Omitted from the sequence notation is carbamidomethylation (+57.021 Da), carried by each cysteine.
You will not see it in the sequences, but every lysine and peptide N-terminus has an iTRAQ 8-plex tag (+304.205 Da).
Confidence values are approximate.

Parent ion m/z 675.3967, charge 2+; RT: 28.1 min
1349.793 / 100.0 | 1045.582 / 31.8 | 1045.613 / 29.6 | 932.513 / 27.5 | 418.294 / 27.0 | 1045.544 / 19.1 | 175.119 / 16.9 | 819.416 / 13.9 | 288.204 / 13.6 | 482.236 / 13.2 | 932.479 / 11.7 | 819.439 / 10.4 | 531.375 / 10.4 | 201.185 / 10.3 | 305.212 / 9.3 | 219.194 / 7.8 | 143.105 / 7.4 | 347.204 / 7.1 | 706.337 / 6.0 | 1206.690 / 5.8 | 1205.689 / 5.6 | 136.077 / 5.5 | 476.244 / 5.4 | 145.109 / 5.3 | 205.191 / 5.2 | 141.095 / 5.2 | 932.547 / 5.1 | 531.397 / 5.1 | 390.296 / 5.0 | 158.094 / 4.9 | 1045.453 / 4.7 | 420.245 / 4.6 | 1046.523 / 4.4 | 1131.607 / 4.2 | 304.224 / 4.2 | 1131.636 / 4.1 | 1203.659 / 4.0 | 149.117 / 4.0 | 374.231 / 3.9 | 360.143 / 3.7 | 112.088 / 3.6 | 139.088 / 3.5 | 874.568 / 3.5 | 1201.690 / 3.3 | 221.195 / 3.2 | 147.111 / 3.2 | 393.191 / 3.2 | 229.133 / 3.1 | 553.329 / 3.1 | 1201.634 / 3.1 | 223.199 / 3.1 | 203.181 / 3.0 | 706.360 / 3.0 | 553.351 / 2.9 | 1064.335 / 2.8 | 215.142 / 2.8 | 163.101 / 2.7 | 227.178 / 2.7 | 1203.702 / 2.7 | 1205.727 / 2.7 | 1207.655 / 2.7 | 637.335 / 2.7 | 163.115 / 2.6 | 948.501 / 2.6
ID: LIITEETAR 99%
Chemical formula: C52[13C]7H104N15[15N]O19; Monoisotopic mass: 1348.7869 Da; Bonds covered: 6 of 8; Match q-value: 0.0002; Organism: Felis catus; Observed mass: 1348.779 Da
Peak identities: 112.088 = imm. R-NH3, 158.094 = y1-NH3, 175.119 = y1, 229.133 = y2-NH3, 305.212 = whole tag, 347.204 = y3, 390.296 = a1, 418.294 = b1, 476.244 = y4, 531.375 = b2, 706.337 = y6, 819.416 = y7, 874.568 = b5, 932.513 = y8, 1349.793 = precursor

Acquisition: The origin of the sample is Felis catus. Experimental condition: time: 7 days post-infection. Protein cleavage by trypsin. Data acquired on TripleTOF 5600.